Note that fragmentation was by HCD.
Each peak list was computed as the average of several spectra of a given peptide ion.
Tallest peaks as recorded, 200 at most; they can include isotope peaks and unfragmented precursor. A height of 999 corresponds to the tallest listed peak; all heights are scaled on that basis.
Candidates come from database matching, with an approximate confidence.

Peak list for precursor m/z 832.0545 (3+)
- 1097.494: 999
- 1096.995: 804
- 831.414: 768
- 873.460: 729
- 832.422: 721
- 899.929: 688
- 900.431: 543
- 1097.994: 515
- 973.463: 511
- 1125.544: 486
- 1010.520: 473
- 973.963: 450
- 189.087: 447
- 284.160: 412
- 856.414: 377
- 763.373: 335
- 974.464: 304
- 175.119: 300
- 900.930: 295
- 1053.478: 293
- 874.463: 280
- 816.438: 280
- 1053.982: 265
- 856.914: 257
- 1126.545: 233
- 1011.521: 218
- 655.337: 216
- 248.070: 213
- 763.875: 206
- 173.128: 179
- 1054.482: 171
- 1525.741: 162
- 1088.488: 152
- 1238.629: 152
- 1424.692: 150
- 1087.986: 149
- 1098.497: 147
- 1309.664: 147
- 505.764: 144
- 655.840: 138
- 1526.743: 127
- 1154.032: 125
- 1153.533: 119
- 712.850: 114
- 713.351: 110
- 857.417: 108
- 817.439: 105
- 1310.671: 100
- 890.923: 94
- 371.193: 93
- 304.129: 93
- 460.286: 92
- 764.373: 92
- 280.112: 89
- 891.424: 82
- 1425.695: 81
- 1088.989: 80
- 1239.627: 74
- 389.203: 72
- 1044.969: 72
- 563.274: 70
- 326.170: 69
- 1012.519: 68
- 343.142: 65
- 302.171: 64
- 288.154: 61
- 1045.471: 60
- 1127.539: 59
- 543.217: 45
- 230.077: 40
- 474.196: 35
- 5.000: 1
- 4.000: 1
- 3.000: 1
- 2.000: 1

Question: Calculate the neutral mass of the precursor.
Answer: 2493.142 Da [(m/z − 1.00728) × 3].

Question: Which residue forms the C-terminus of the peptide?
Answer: Arginine, symbol R.

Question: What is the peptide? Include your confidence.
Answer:
1. TSISC[Carbamidomethyl]FSWTDAIDHGPQMTAIR: 99%

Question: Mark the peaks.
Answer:
y19++ isotope: 1097.494
y19++: 1096.995
y8+: 873.460
y16++: 899.929
y16++ isotope: 900.431
y19++ 2nd isotope: 1097.994
y17++: 973.463
y10+: 1125.544
y9+: 1010.520
y17++ isotope: 973.963
b2+: 189.087
b3-H2O+: 284.160
y15++: 856.414
y14++: 763.373
y17++ 2nd isotope: 974.464
y1+: 175.119
y16++ 2nd isotope: 900.930
y18++: 1053.478
y8+ isotope: 874.463
y7+: 816.438
y18++ isotope: 1053.982
y15++ isotope: 856.914
y10+ isotope: 1126.545
y9+ isotope: 1011.521
y12++: 655.337
internal SC[Carbamidomethyl]: 248.070
y14++ isotope: 763.875
y18++ 2nd isotope: 1054.482
y14+: 1525.741
y19-H2O++ isotope: 1088.488
y11+: 1238.629
y13+: 1424.692
y19-H2O++: 1087.986
y19++ 3rd isotope: 1098.497
y12+: 1309.664
y9++: 505.764
y12++ isotope: 655.840
y14+ isotope: 1526.743
y20++ isotope: 1154.032
y20++: 1153.533
y13++: 712.850
y13++ isotope: 713.351
y15++ 2nd isotope: 857.417
y7+ isotope: 817.439
y12+ isotope: 1310.671
y16-H2O++: 890.923
b4-H2O+: 371.193
internal MTA: 304.129
y4+: 460.286
y14++ 2nd isotope: 764.373
y16-H2O++ isotope: 891.424
y13+ isotope: 1425.695
y19-H2O++ 2nd isotope: 1088.989
y11+ isotope: 1239.627
b4+: 389.203
y18-NH3++: 1044.969
y10++: 563.274
y9+ 2nd isotope: 1012.519
b3+: 302.171
internal SIS: 288.154
y18-NH3++ isotope: 1045.471
y10+ 2nd isotope: 1127.539
internal WTDA: 474.196

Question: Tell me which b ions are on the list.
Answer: b2, b3 and b4.

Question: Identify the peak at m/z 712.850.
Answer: For m/z 712.850, the assignment is y13++: the last 13 residues (DAIDHGPQMTAIR), charge 2+.

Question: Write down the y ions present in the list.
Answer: y1, y4, y7, y8, y9, y10, y11, y12, y13, y14, y15, y16, y17, y18, y19 and y20.